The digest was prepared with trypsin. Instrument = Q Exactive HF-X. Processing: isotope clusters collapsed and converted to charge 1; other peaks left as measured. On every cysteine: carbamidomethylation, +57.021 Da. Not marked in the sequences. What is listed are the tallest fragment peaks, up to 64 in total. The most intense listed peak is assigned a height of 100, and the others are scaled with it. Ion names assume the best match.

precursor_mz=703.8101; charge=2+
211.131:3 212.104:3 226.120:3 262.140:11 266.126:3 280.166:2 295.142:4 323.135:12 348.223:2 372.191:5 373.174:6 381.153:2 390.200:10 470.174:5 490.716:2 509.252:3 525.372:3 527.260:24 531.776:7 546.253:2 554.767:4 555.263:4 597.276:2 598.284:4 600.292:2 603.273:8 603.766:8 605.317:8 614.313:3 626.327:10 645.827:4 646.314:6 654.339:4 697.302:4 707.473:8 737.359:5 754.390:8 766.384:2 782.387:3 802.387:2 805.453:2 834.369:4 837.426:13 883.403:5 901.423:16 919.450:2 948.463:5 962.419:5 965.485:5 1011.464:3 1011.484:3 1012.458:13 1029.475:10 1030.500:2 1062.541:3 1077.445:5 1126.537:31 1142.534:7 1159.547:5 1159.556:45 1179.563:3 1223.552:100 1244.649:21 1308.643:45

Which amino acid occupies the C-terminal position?
Lysine, written K.

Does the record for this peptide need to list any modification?
The answer is yes: phosphorylation on S2 and oxidation on M5.

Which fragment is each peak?
262.140 y2 | 390.200 y3 | 527.260 y4 | 626.327 y5 | 754.390 y6 | 901.423 y7 | 1029.475 y8 | 1126.537 y9 | 372.191 y3-H2O | 373.174 y3-NH3 | 509.252 y4-H2O | 737.359 y6-NH3 | 837.426 y7-CH4SO | 883.403 y7-H2O | 965.485 y8-CH4SO | 1011.464 y8-H2O | 1012.458 y8-NH3 | 1062.541 y9-CH4SO | 554.767 y9-H2O^2 | 598.284 y10-H3PO4^2 | 280.166 b3-H3PO4 | 555.263 b5-H3PO4 | 782.387 b7-H3PO4 | 919.450 b8-H3PO4 | 381.153 HQD internal

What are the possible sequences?
LS[+79.9663]PQM[+15.9949]QVHQDK
Assignment confidence: firm, 99%
Also possible: none close